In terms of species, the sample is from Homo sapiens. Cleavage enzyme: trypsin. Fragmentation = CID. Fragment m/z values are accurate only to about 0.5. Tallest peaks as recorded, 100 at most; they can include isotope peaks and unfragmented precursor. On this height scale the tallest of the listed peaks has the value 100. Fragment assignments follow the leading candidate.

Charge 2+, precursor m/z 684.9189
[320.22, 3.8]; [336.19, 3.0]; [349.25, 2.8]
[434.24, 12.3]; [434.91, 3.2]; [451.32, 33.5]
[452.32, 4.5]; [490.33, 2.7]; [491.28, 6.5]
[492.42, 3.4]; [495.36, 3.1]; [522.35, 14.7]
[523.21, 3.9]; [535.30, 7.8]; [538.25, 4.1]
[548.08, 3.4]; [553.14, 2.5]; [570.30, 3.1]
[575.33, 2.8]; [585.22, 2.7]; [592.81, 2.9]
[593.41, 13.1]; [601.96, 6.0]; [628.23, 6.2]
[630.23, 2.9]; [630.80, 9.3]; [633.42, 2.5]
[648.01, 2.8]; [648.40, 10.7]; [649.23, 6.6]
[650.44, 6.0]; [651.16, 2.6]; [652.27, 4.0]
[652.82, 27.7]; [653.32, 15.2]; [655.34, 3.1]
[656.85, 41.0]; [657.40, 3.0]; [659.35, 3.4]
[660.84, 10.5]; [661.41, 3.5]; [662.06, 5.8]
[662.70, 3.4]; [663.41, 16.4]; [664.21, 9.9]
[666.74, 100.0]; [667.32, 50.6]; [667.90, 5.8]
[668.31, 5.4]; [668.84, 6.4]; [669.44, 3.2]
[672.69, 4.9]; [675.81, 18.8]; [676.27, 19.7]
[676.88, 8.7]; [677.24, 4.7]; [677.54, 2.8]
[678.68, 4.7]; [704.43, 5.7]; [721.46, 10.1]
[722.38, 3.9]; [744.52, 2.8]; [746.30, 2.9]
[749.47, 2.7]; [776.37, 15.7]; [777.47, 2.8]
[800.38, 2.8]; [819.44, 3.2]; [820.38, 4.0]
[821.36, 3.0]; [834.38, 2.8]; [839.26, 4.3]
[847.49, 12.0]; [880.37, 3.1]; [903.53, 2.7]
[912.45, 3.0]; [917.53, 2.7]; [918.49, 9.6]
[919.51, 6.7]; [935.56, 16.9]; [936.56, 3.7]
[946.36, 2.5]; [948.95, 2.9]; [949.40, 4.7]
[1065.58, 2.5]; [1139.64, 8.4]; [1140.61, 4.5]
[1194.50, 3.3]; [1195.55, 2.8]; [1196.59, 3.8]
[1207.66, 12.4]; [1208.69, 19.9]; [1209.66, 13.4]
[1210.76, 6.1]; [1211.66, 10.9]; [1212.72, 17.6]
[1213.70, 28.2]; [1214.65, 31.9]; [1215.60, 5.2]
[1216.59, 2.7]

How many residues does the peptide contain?
It contains 7 residues.

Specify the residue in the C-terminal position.
K (lysine).

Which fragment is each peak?
434.24: b1; 451.32: y1; 452.32: y1 isotope; 522.35: y2; 523.21: y2 isotope; 535.30: b2; 593.41: y3; 648.40: b3; 675.81: parent-H2O 2+; 704.43: y4-NH3; 721.46: y4; 722.38: y4 isotope; 776.37: b4; 777.47: b4 isotope; 847.49: b5; 917.53: y6-H2O; 918.49: b6; 919.51: b6 isotope; 935.56: y6; 936.56: y6 isotope

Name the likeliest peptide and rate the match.
[TMTpro]-ETIQAAK[TMTpro]
Posterior probability: 99%

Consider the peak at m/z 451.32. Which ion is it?
m/z 451.32 is y1: the last residue (K), charge 1+.

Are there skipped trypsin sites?
No.

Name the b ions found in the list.
b1, b2, b3, b4, b5 and b6.